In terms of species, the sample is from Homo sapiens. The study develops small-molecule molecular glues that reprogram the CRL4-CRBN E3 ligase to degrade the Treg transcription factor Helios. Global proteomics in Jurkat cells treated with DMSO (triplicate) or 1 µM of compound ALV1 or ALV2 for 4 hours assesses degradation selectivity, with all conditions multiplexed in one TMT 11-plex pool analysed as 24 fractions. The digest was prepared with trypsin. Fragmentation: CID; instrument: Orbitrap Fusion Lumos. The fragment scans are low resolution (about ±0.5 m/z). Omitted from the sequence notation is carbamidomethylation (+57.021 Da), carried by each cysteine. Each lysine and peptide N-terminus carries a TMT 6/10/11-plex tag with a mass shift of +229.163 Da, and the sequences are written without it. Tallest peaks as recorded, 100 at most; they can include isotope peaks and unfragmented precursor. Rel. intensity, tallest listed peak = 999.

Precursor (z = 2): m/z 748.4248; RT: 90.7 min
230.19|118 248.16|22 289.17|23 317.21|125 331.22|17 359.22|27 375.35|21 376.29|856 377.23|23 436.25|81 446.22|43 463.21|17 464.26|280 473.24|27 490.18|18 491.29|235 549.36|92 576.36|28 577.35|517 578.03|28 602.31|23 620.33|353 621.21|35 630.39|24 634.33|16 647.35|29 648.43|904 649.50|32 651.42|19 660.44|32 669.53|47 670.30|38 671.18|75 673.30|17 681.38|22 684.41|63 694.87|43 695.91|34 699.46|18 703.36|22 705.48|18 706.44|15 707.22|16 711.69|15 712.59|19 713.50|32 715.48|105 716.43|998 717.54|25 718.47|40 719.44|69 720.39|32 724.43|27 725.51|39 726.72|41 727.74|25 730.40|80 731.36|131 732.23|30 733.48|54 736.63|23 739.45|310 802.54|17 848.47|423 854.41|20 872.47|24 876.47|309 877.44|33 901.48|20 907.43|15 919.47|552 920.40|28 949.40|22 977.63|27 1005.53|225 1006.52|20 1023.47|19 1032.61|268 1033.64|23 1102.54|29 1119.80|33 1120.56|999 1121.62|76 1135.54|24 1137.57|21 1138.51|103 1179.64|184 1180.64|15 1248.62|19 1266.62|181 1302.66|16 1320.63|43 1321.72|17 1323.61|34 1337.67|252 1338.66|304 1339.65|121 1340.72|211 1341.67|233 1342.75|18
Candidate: SFLAVEEDK
Conf.: almost certain
Not ruled out: none
Modified residues: only the fixed ones; Calculated mass: 1494.8336 Da; Backbone bonds with an ion: 8 of 8; Species: Homo sapiens; Observed mass: 1494.835 Da
Fragment assignments: 289.17 (a(1)), 317.21 (b(1)), 359.22 (y(1)-NH3), 375.35 (y(4)++), 376.29 (y(1)), 377.23 (y(1) isotope), 436.25 (a(2)), 446.22 (b(2)-H2O), 464.26 (b(2)), 473.24 (y(2)-H2O), 491.29 (y(2)), 549.36 (a(3)), 577.35 (b(3)), 602.31 (y(3)-H2O), 620.33 (y(3)), 621.21 (y(3) isotope), 630.39 (b(4)-H2O), 648.43 (b(4)), 649.50 (b(4) isotope), 719.44 (a(5)), 731.36 (y(4)-H2O), 732.23 (y(4)-H2O isotope), 739.45 (prec-H2O++), 848.47 (y(5)), 876.47 (b(6)), 877.44 (b(6) isotope), 901.48 (y(6)-H2O), 919.47 (y(6)), 920.40 (y(6) isotope), 1005.53 (b(7)), 1006.52 (b(7) isotope), 1032.61 (y(7)), 1033.64 (y(7) isotope), 1102.54 (b(8)-H2O), 1120.56 (b(8)), 1121.62 (b(8) isotope), 1179.64 (y(8)), 1180.64 (y(8) isotope)